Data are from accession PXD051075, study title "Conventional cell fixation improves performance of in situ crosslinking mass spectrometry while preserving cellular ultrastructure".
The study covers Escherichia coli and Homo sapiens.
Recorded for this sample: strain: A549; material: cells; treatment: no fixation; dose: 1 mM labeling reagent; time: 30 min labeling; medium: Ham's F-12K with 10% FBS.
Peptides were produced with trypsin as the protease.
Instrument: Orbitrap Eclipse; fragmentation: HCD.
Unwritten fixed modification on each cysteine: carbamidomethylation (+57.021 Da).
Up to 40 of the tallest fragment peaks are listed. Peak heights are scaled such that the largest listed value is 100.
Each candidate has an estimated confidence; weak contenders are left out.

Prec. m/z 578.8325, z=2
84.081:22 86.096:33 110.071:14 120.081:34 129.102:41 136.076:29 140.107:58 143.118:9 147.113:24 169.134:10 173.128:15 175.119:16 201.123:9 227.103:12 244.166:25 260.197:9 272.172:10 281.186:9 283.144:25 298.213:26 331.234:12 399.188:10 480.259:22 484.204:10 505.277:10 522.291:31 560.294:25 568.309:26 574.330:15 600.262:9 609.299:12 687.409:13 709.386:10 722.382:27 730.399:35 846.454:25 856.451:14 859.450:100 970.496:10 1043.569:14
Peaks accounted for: 147.113 is y1 +K, 260.197 is y2 +I, 331.234 is y3 +A, 687.409 is y6 +DLQ, 859.450 is y8 +GD, 1043.569 is y9 +K[+56.0262], 522.291 is y9^2, 298.213 is b2 +LK[+56.0262], 129.102 is y1-H2O, 281.186 is b2-NH3, 84.081 is immonium K-NH3, 86.096 is immonium L/I
Candidates: {"LK[+56.0262]GDDLQAIK": "very likely"}
Monoisotopic mass: 1155.6499 Da | Share of listed intensity explained: 39% | Bond coverage: 6 of 9 | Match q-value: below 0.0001 | Residues the ladder does not order: G3-D4, D5-Q7